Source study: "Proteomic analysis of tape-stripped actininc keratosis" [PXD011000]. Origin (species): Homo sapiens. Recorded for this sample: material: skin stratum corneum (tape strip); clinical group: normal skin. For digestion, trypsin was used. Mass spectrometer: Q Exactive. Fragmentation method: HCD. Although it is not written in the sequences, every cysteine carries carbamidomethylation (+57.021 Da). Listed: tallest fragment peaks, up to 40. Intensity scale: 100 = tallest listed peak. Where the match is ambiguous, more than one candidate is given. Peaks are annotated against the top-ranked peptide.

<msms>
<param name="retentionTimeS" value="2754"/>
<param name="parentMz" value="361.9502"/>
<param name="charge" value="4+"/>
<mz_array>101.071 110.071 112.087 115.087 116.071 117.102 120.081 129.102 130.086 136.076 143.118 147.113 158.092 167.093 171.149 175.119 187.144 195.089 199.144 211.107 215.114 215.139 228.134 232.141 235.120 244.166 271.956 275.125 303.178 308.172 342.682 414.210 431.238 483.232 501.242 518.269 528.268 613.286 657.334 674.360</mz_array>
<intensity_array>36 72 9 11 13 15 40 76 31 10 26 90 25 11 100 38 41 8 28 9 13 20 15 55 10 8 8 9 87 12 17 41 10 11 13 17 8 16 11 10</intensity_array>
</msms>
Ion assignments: imm. Q at 101.071, imm. H at 110.071, imm. R-NH3 at 112.087, y1-NH3 at 158.092, internal HG-CO at 167.093, a2 at 171.149, y1 at 175.119, internal HG at 195.089, b2 at 199.144, y2-NH3 at 215.114, internal VQ at 228.134, y2 at 232.141, internal HH at 275.125, y3 at 303.178, internal GLH at 308.172, y4-NH3 at 414.210, y4 at 431.238, y5-NH3 at 501.242, y5 at 518.269, y7-NH3 at 657.334, y7 at 674.360
Sequence: VVQGLHHGVSQAGR
Confidence: almost certain
Mods: none; Elemental formula: C61H101N23O18; Theoretical neutral mass: 1443.7695 Da; Share of listed intensity explained: 57%; Protein match: Suprabasin (SBSN, Q6UWP8); Observed mass: 1443.772 Da; Residues the ladder does not order: Q3-H7, G8-V9